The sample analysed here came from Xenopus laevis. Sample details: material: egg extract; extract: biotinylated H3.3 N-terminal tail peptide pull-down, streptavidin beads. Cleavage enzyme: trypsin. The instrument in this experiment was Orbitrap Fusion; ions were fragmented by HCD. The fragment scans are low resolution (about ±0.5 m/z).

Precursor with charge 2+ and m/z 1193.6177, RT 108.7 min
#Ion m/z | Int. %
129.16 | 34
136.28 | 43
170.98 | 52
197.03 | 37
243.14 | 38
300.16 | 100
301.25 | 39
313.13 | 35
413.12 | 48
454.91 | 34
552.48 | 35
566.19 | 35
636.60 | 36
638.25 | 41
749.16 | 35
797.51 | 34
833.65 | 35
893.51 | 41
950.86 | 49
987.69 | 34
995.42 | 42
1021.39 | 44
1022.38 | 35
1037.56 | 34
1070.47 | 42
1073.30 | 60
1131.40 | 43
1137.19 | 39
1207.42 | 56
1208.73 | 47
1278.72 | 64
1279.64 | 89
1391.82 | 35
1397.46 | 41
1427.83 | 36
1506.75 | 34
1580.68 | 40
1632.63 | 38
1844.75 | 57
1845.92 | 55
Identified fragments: y4 at 552.48; y8 at 893.51; y9 at 1021.39; y10 at 1207.42; y11 at 1278.72; y12 at 1391.82; y14 at 1632.63; y16 at 1844.75; y17++ at 987.69; b2 at 170.98; b3 at 300.16; b4 at 413.12; b9 at 995.42; y9 iso1 at 1022.38; y16 iso1 at 1845.92
Peptide: AVEIEPDQLLAWQGLGNLYEK, 0.99
Elemental formula: C109H168N26O34 | Calculated mass: 2385.2216 Da | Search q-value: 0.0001